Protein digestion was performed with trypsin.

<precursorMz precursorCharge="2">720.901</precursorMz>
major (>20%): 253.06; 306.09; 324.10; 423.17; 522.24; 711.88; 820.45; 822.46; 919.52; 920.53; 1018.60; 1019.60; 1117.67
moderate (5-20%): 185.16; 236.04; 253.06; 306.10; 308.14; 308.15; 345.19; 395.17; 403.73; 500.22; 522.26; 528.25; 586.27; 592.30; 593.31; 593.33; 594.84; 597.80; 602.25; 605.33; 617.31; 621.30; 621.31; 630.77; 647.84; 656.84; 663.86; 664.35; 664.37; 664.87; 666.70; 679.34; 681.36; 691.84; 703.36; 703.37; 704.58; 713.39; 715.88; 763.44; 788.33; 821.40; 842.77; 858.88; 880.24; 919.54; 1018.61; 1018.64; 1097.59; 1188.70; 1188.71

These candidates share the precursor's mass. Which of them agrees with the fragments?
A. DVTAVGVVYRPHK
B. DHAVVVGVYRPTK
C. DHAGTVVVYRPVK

Candidate B.

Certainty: high, 99%
Labelled peaks: [(522.26, "b5"), (593.33, "a6"), (594.84, "y11++"), (621.31, "b6"), (647.84, "b12++"), (664.37, "y5"), (711.88, "p-H2O++"), (763.44, "y6"), (820.45, "y7"), (919.54, "y8"), (1018.60, "y9"), (1019.60, "y9 13C"), (1117.67, "y10"), (1188.71, "y11")]